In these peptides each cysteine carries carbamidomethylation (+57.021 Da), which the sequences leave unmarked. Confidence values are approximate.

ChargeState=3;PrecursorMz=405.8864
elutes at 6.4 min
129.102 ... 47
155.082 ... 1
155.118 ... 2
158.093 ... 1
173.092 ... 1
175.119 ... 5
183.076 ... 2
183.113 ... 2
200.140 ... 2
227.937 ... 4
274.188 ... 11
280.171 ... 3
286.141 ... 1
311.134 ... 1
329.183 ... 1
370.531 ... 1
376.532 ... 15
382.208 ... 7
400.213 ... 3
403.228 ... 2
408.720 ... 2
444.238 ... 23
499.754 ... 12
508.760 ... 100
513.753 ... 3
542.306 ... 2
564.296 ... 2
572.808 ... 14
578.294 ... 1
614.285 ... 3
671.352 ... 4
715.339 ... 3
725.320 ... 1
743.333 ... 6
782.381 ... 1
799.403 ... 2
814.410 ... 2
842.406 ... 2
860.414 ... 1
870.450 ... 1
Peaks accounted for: 175.119 is y1; 274.188 is y2; 403.228 is y3; 280.171 is y4 2+; 408.720 is y6 2+; 444.238 is y7 2+; 508.760 is y8 2+; 572.808 is y9 2+; 200.140 is b2; 329.183 is b3; 158.093 is y1-NH3; 542.306 is y4-NH3; 671.352 is y5-NH3; 799.403 is y6-NH3; 870.450 is y7-NH3; 499.754 is y8-H2O 2+; 564.296 is y9-NH3 2+; 183.113 is b2-NH3; 382.208 is b4-H2O
ID: AKEAQEREVR
Confidence: secure
PTMs: none
Calculated monoisotopic mass: 1214.6367 Da
Error: +0.5 ppm
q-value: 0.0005
Taxon: Heterocephalus glaber

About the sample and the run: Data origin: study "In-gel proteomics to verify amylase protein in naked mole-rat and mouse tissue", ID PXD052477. Organisms in this study: Mus musculus and Heterocephalus glaber. The sample: extract: in-gel tryptic digest. Digestion enzyme: trypsin. For these measurements the instrument was Orbitrap Exploris 480 and fragmentation was done by HCD.